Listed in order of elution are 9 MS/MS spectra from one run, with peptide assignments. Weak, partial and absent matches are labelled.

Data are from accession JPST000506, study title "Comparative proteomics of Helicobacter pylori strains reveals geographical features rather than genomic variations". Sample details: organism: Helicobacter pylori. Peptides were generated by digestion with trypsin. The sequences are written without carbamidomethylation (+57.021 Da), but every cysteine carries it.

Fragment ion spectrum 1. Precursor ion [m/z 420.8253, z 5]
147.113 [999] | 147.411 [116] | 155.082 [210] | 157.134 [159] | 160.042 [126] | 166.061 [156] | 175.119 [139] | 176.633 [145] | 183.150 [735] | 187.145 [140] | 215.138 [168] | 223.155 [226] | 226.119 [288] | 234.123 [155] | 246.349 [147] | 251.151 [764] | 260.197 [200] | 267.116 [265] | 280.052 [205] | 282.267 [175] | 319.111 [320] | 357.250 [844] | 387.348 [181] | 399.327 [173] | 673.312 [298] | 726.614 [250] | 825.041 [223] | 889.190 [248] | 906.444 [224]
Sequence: none found

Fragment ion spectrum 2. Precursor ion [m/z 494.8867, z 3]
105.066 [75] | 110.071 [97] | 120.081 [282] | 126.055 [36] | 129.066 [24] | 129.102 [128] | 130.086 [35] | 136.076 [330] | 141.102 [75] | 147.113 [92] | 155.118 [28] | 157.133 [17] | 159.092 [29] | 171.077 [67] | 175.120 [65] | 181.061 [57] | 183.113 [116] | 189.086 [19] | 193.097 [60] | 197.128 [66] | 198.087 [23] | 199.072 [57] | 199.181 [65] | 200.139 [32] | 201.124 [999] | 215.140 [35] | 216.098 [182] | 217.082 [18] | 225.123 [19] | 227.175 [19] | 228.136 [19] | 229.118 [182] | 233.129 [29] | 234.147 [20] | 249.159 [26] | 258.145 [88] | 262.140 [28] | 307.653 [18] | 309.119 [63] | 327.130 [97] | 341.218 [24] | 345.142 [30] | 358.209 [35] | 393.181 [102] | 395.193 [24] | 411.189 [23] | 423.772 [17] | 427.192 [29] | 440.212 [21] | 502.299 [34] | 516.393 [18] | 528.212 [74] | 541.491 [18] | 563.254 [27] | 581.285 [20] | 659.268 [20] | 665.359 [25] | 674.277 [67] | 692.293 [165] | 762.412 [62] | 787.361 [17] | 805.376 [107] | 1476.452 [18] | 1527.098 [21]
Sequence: no peptide assigned

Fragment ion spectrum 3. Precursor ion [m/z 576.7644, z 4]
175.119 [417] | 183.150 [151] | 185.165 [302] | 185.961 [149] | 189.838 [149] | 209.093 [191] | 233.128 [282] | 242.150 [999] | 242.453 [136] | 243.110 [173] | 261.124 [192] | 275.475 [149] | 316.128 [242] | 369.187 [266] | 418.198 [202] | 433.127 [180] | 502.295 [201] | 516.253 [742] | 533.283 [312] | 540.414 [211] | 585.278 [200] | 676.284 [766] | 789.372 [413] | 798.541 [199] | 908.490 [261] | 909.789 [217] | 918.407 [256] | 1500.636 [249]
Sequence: no confident match

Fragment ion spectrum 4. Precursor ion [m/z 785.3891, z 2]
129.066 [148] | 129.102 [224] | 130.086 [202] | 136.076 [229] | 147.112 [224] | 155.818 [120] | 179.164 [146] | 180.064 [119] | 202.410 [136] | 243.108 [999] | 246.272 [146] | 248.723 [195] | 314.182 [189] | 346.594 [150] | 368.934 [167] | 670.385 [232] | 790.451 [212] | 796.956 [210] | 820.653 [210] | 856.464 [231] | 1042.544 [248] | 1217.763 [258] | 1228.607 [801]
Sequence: unknown

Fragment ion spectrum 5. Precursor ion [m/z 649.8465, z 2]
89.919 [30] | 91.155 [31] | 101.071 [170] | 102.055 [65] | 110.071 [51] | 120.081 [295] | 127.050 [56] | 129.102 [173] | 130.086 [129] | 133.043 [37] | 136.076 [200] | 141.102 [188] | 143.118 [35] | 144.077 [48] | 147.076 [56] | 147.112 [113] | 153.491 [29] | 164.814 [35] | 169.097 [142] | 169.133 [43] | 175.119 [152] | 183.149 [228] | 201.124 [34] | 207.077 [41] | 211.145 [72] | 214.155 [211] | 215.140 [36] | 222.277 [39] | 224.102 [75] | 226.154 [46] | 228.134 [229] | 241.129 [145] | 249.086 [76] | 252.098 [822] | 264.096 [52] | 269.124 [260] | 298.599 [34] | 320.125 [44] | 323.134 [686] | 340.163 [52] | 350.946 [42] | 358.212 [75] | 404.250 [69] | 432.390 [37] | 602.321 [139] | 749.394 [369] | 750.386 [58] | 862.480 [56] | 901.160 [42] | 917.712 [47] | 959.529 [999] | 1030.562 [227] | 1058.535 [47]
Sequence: no peptide assigned

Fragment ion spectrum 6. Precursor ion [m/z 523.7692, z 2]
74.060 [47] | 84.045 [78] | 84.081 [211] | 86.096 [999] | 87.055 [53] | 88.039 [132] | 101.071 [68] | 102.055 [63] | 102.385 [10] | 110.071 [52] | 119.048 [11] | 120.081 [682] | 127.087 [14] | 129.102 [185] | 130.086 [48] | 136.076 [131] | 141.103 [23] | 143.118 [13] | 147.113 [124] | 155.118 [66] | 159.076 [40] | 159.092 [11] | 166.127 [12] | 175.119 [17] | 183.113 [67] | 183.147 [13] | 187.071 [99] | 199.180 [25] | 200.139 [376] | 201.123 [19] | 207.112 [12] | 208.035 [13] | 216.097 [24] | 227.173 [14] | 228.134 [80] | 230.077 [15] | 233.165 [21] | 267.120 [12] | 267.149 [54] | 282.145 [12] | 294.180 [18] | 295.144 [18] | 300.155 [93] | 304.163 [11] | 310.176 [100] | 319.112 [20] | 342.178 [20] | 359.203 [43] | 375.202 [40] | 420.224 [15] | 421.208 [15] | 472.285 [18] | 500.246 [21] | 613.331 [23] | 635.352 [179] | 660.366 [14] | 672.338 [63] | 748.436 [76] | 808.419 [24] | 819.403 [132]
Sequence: no peptide assigned
Some peaks fit a peptide that may have been co-isolated: DALIYLPSR (2+), giving 175.119 (y1); 187.071 (b2); 300.155 (b3); 359.203 (y3); 472.285 (y4); 635.352 (y5); 748.436 (y6)

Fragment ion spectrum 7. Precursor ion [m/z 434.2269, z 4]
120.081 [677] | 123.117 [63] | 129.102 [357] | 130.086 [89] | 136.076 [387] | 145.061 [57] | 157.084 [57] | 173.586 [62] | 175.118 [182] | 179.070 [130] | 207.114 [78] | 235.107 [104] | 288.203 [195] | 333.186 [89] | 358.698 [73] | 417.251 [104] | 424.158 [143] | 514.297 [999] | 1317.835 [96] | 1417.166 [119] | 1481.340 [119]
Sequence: none found

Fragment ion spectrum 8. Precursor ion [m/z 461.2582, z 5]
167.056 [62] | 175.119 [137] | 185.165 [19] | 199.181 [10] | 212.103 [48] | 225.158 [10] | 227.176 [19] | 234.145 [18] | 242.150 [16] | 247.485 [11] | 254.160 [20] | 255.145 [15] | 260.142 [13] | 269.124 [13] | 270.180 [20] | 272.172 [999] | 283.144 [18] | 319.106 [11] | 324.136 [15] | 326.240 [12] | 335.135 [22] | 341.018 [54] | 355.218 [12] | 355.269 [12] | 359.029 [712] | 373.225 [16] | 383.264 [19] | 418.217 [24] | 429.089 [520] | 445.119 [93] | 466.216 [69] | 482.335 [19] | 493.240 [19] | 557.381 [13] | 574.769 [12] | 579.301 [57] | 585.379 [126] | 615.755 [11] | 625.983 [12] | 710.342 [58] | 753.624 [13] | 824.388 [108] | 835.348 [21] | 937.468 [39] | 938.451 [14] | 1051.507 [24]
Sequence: MKILVIQGPNLNMLGHRDPR - probable
Formula: C100H172N32O26S2
Cleavages seen: 5 of 19
Explained peaks: 175.119 (y1); 272.172 (y2); 260.142 (b2); 373.225 (b3); 585.379 (b5); 254.160 (y2-H2O); 255.145 (y2-NH3); 355.218 (b3-H2O); 557.381 (a5); 269.124 (int. GPN); 355.269 (int. KIL); 466.216 (int. GHRD)

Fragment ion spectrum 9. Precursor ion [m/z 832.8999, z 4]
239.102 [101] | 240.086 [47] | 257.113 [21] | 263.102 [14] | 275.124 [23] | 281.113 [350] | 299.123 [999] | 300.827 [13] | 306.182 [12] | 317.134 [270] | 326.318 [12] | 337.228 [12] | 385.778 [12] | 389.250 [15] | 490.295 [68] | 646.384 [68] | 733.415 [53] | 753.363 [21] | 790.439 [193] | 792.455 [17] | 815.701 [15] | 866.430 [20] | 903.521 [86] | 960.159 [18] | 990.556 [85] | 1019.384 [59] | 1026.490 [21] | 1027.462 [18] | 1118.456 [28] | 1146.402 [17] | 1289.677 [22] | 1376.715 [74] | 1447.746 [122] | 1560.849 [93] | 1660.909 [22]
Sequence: unknown